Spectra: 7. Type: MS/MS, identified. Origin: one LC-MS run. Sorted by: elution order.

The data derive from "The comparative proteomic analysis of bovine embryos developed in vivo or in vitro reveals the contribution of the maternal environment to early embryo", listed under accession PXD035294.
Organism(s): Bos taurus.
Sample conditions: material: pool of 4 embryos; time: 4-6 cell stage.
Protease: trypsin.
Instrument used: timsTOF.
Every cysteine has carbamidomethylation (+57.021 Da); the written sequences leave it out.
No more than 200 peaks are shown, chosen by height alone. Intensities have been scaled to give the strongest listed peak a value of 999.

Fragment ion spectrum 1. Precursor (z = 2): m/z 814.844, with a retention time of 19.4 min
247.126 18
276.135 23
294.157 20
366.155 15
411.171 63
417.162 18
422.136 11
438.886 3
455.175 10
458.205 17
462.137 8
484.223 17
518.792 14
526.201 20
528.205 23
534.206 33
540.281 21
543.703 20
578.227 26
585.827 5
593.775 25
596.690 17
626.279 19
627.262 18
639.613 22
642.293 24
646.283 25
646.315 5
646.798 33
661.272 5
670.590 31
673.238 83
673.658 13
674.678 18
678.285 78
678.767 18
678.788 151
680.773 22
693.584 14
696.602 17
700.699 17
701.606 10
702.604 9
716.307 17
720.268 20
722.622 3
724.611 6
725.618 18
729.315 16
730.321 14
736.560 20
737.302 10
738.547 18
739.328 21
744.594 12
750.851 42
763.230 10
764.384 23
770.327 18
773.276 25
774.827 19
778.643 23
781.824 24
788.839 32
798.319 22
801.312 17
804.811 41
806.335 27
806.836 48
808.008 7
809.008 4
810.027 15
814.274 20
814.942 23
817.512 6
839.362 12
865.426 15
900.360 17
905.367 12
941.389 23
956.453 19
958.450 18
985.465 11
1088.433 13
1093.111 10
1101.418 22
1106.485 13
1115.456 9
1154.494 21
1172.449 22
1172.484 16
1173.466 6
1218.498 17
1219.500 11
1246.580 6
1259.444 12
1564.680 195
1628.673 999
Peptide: SWHDM[+15.9949]QVSNAYM[+15.9949]K (0.90)
Mods: oxidation on M5 and oxidation on M12; Formula: C69H101N19O23S2; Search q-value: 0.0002; Measured neutral mass: 1627.673 Da
Fragment ions: 1628.673 parent | 673.238 b5 | 678.285 y11^2 | 411.171 b3 | 806.836 parent-NH3^2 M+1 | 806.335 parent-NH3^2 | 578.227 b10-NH3^2 | 646.283 y11-CH4SO^2 | 642.293 y5 | 276.135 y2-H2O | 764.384 y7-CH4SO | 1101.418 b9 | 526.201 b4 | 956.453 y8 | 801.312 b6 | 1218.498 y10 | 900.360 b7 | 729.315 y6 | 1172.484 b10 | 730.321 y6 M+1 | 1219.500 y10 M+1

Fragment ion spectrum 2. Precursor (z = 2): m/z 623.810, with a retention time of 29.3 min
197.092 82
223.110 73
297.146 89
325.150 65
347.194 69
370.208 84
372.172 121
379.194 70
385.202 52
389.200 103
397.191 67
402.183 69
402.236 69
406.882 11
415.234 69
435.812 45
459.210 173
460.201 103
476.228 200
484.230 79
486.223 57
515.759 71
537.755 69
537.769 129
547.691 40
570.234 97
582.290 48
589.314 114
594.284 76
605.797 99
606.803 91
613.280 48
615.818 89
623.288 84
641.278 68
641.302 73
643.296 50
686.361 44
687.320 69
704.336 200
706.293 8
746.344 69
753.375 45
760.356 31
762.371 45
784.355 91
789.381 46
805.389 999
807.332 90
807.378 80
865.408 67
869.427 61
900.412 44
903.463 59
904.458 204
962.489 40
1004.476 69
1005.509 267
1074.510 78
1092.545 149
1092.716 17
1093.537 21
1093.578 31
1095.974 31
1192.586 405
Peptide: GPSTVTDLEEAK (0.99)
Mods: none; Formula: C52H87N13O22; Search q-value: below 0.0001; Measured neutral mass: 1245.605 Da
Fragment ions: 805.389 y7 | 1005.509 y9 | 904.458 y8 | 704.336 y6 | 476.228 y4 | 459.210 y4-NH3 | 1092.545 y10 | 537.769 y10-H2O^2 | 372.172 int(LEE) | 589.314 y5 | 389.200 int(STVT) | 1074.510 y10-H2O | 347.194 y3 | 687.320 y6-NH3 | 325.150 b4-H2O | 753.375 b8-H2O | 900.412 b9

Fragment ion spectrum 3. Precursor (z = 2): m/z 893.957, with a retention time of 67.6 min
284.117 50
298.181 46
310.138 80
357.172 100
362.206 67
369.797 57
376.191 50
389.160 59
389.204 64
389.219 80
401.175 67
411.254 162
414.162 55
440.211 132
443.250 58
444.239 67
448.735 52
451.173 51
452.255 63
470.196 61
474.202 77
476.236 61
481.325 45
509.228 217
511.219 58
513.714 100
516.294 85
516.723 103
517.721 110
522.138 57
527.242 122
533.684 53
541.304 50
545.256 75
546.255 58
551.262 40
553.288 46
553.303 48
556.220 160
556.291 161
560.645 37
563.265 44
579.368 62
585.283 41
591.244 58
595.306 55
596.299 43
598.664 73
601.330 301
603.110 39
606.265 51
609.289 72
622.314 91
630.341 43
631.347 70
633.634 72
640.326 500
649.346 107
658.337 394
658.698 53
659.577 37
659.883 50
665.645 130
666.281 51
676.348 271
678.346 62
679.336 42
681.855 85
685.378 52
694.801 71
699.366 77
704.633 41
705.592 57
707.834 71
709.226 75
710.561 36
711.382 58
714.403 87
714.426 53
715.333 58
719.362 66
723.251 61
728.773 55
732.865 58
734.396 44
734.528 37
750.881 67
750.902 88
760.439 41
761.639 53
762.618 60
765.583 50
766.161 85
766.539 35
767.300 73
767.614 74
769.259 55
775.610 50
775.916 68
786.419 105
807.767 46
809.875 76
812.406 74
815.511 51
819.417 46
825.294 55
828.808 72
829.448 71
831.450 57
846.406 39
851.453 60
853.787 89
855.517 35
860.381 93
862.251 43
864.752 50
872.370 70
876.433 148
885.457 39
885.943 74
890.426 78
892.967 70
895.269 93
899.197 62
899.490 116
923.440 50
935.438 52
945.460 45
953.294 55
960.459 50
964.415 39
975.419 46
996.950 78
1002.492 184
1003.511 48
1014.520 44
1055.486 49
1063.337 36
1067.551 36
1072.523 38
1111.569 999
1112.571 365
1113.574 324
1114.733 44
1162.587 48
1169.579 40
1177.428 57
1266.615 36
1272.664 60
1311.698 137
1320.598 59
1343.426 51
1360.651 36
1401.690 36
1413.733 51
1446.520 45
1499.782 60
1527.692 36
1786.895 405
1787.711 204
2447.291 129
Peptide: SSISTSLPDANLPDTIR (0.90)
Mods: none; Formula: C75H127N21O29; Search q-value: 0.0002; Measured neutral mass: 1785.899 Da
Fragment ions: 1111.569 y10 | 658.337 b7-H2O | 1112.571 y10 M+1 | 1113.574 y10 M+2 | 601.330 y5 | 676.348 b7 | 556.291 y10^2 | 1311.698 y12 | 440.211 int(NLPD) | 899.490 y8 | 357.172 b4-H2O | 714.403 y6 | 545.256 b6-H2O | 389.204 int(SIST) | 476.236 b5 | 1499.782 y14 | 1055.486 b11-H2O | 563.265 b6 | 1014.520 y9 | 1169.579 b12-NH3 | 885.457 parent-NH3^2 | 1266.615 b13-NH3

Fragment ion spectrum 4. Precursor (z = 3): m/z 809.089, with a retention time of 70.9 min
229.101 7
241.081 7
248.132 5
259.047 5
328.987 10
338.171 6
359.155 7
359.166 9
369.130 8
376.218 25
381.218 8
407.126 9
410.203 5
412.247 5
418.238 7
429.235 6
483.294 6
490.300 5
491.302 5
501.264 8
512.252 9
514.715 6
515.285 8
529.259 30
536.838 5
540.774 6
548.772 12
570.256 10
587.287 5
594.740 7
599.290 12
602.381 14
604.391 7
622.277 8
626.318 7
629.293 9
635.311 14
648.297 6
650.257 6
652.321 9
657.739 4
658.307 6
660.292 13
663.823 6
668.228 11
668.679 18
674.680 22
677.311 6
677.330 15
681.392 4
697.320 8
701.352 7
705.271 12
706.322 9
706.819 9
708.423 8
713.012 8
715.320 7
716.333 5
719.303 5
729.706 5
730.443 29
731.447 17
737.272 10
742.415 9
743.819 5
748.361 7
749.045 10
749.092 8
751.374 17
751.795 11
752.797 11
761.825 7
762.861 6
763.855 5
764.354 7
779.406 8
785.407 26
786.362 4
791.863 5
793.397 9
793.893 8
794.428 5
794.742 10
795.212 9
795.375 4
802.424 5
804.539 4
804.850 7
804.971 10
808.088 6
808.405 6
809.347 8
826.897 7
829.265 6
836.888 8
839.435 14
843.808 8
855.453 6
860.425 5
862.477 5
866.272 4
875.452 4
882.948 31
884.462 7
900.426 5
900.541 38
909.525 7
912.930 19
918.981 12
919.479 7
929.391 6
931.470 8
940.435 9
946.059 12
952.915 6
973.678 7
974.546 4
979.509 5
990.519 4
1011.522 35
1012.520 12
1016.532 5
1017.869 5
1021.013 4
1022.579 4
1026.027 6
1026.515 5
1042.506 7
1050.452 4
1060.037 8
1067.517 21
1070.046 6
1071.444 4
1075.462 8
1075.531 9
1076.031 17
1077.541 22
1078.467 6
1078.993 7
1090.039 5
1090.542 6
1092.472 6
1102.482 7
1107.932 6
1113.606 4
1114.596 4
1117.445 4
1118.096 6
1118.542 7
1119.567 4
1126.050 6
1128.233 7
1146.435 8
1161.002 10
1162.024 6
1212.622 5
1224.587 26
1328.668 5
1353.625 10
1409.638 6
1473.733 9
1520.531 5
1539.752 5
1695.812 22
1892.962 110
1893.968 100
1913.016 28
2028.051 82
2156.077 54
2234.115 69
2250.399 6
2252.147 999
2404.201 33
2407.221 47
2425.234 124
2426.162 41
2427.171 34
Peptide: ATPQDGLRLGEEEEGIQLLQTK (0.90)
Mods: none; Formula: C103H173N29O38; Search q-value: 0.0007; Measured neutral mass: 2424.245 Da
Fragment ions: 2425.234 parent | 2028.051 y18 | 2156.077 y19 | 900.541 y8 | 730.443 y6 | 1913.016 y17 | 785.407 y14-NH3^2 | 376.218 y3 | 1695.812 b16 | 731.447 y6 M+1 | 602.381 y5 | 839.435 b8 | 570.256 b6 | 1473.733 y13 | 1118.096 y20-H2O^2 | 1070.046 y19-NH3^2 | 791.863 b15^2 | 1016.532 b19-H2O^2

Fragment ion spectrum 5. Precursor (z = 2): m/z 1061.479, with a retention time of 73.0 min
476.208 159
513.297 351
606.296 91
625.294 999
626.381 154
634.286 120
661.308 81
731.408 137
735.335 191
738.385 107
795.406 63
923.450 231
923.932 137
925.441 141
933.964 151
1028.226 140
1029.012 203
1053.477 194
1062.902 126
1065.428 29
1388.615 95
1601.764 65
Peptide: EM[+15.9949]PFITSDEFNGIPAYM[+15.9949]K (0.90)
Mods: oxidation on M2 and oxidation on M17; Formula: C95H140N20O31S2; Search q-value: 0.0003; Measured neutral mass: 2120.943 Da
Fragment ions: 625.294 y5 | 923.450 y16^2 | 735.335 b6 | 731.408 y7-CH4SO | 634.286 b5 | 738.385 y6 | 606.296 a5 | 1601.764 y14 | 795.406 y7

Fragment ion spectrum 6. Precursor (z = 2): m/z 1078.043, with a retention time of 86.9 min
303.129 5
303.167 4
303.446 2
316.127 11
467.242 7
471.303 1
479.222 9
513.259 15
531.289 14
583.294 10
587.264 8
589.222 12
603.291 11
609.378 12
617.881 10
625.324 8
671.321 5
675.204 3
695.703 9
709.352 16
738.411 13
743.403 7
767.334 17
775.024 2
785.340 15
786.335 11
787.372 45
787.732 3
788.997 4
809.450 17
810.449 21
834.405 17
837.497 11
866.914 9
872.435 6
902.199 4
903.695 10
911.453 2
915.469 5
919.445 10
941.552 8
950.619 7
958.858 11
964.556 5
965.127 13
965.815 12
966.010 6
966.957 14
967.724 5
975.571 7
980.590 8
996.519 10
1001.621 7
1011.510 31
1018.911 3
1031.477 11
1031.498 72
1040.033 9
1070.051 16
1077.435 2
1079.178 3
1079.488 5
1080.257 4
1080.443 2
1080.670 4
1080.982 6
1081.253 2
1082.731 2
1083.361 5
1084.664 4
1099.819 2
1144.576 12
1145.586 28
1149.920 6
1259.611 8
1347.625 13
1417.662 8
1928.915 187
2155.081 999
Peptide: LIPVWEASDLPFPSHYQR (0.90)
Mods: none; Formula: C102H147N25O27; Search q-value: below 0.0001; Measured neutral mass: 2154.071 Da
Fragment ions: 2155.081 parent | 1928.915 y16 | 1031.498 y8 | 787.372 y6 | 1011.510 b9 | 809.450 b7 | 709.352 y12^2 | 738.411 b6 | 609.378 b5 | 1144.576 y9 | 603.291 y4 | 866.914 y14^2 | 1259.611 y10 | 1417.662 y12

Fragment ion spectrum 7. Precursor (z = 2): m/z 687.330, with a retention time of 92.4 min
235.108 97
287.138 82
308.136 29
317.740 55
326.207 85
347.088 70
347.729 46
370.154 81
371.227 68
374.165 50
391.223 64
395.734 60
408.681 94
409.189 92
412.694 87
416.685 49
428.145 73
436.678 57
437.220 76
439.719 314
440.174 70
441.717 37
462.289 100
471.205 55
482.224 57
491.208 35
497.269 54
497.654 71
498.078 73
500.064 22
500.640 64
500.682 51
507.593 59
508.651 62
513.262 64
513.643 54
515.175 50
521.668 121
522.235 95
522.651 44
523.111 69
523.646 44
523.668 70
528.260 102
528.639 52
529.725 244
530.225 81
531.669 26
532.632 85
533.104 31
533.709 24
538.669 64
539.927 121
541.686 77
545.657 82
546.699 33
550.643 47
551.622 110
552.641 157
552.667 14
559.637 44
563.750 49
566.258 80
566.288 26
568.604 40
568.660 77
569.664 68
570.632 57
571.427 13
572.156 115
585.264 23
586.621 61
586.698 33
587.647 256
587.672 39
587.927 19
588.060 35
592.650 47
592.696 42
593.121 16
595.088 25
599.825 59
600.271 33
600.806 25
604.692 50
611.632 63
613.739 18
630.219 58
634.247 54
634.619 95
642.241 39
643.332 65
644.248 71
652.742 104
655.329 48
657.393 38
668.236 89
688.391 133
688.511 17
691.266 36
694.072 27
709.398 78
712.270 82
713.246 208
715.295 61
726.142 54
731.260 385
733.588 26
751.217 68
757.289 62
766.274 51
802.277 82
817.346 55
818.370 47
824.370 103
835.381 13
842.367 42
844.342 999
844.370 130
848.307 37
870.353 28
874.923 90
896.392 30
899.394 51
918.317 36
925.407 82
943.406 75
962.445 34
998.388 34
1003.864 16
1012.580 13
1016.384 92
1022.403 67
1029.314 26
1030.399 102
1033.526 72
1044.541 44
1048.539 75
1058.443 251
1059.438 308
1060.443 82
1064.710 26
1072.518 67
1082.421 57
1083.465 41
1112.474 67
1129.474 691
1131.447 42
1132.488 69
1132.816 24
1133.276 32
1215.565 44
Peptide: ESHDFDLVDALL (0.90)
Mods: none; Formula: C61H92N14O22; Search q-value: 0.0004; Measured neutral mass: 1372.645 Da
Fragment ions: 844.342 b7 | 1129.474 b10 | 731.260 b6 | 1059.438 b9 M+1 | 1058.443 b9 | 529.725 b9^2 | 713.246 b6-H2O | 1060.443 b9 M+2 | 925.407 b8-H2O | 530.225 b9^2 M+1 | 943.406 b8 | 491.208 int(DFDL)